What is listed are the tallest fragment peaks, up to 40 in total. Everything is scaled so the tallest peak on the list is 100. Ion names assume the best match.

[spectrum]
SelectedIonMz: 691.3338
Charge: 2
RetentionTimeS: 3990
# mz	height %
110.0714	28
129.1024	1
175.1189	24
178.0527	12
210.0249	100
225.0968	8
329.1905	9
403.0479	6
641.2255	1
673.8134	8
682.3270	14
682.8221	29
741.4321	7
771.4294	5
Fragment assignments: 175.12 (y1 +R); 741.43 (y6); 225.10 (b2 +HS); 641.23 (b5 +WDD); 682.33 (precursor-H2O 2+); 682.82 (precursor-NH3 2+); 110.07 (immonium H)
Rank 1: HSWDDAERPIR
Probability correct: 90%
Modifications: none
Molecular formula: C59H88N20O19
Monoisotopic mass: 1380.6535 Da
Precursor mass error: -0.3 ppm
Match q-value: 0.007
Stretches of unproven order: H1-S2, W3-D5, A6-I10

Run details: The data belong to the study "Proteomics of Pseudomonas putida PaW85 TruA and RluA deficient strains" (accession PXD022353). Sampled organism(s): Pseudomonas putida KT2440. Conditions of this sample: strain: PaW85 (KT2440 isogenic); material: whole cells; genotype: rluA deletion; medium: M9 glucose + casamino acids; time: mid-log phase. The enzyme used for digestion was trypsin. Acquisition instrument: LTQ Orbitrap XL.